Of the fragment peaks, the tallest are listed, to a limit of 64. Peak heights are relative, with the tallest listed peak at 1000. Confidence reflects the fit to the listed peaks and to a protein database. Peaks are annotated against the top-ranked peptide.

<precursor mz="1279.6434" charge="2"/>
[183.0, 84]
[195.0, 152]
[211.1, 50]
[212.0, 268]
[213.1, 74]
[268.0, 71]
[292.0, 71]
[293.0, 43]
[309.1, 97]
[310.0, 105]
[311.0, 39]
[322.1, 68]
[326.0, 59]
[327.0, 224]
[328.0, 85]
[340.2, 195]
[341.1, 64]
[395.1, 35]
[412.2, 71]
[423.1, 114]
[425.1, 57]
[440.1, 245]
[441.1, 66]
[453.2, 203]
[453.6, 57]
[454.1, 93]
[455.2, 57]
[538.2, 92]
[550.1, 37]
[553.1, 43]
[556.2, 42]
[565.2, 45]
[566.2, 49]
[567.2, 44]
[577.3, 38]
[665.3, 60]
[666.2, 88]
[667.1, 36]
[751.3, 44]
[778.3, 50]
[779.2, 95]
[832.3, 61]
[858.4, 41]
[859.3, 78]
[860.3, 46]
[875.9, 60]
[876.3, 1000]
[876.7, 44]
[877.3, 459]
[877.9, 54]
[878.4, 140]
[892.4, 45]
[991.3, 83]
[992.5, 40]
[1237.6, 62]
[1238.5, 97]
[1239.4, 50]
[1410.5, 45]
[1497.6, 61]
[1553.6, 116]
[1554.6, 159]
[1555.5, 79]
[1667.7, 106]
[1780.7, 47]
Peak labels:
322.1  y2+ +FR
565.2  y4+ +NE
666.2  y5+ +T
876.3  y7+ +PI
991.3  y8+ +D
1237.6  y10+ +FV
1553.6  y14+
212.0  b2+ +NP
327.0  b3+ +D
440.1  b4+ +I
892.4  b8+
858.4  y7-H2O+
859.3  y7-NH3+
195.0  b2-NH3+
309.1  b3-H2O+
310.0  b3-NH3+
423.1  b4-NH3+
412.2  a4+
751.3  a7+
779.2  y6+ or b7+
441.1  b4+ isotope
667.1  y5+ isotope
860.3  y7-NH3+ isotope
992.5  y8+ isotope
Peptide: NPDIPLELLGSGDFVDPITNEFR, almost certain
Chemical formula: C115H176N28O38
Calculated mass: 2557.2700 Da
Precursor mass error: +0.9 ppm
Share of listed intensity explained: 50%
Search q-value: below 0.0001
Taxon: Trichodesmium erythraeum
Precursor neutral mass: 2557.272 Da

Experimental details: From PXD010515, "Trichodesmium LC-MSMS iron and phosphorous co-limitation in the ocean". The sample analysed here came from Trichodesmium erythraeum IMS101. Sample conditions: strain: IMS101. Peptides were generated by digestion with trypsin. The spectra were recorded on Orbitrap Fusion. Fragment tolerance: 0.5 m/z.